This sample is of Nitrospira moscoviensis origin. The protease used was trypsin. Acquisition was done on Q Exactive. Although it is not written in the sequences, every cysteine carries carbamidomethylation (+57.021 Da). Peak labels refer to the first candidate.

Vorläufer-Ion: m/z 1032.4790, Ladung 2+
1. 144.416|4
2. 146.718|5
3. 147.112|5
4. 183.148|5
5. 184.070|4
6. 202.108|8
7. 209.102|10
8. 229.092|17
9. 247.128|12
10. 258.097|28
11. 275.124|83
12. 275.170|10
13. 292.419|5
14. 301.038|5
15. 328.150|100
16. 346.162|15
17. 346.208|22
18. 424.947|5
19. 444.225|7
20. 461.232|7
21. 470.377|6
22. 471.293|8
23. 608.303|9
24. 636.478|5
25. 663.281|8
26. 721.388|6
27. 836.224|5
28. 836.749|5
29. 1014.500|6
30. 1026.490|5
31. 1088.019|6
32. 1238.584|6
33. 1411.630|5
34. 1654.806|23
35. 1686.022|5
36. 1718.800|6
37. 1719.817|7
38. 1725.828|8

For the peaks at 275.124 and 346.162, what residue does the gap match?
Spacing 71.038 -> alanine (A), residue mass 71.037.

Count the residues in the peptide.
Its length is 19 residues.

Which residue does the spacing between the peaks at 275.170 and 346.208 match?
Observed difference: 71.038. Matching residue: alanine (A). Residue mass: 71.037.

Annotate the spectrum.
147.11 = y1 +K, 275.17 = y3 +GA, 346.21 = y4 +A, 461.23 = y5 +D, 608.30 = y6 +F, 721.39 = y7 +I, 1026.49 = y10 +GM(+15.99)T, 1718.80 = y16, 275.12 = b2 +HH, 346.16 = b3 +A, 1654.81 = y16-CH4SO, 328.15 = b3-H2O, 663.28 = b12-H2O²⁺, 247.13 = a2, 209.10 = internal-HA, 1719.82 = y16 iso1

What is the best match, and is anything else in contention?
{"HHAPYGVFEGM(+15.99)TIFDAGAK": 0.99}

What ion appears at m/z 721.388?
The identity of the m/z 721.388 peak is y7: the last 7 residues (IFDAGAK), charge 1+.